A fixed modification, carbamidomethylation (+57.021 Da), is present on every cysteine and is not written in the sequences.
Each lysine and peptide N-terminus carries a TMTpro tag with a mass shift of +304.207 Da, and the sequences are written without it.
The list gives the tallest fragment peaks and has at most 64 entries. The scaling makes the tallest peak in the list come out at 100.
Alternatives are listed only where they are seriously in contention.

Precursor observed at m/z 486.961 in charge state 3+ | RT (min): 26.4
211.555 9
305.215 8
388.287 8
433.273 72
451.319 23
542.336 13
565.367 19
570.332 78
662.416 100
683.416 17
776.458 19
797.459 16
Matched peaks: 305.215: intact tag | 433.273: b1 | 451.319: y1 | 542.336: a2 | 565.367: y2 | 570.332: b2 | 662.416: y3 | 683.416: b3 | 776.458: y4 | 797.459: b4
What it could be:
1) QHINPNK, 99%
Modified residues: only the fixed ones
Matched intensity: 95%
Bonds covered: 6 of 6
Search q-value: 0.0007
Taxon: Homo sapiens
Order taken from the database: none

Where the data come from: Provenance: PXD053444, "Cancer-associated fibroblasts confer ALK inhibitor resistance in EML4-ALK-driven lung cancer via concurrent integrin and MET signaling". The analysed material came from Homo sapiens. Sample conditions: run type: fraction series; extract: whole proteome (no phospho-enrichment); tmt channels: vehicle (DMSO) or ALK inhibitor (AL1), monoculture or coculture with fibroblasts, 4 replicates each; fraction: 17. The proteins underwent trypsin digestion. The instrument was Q Exactive.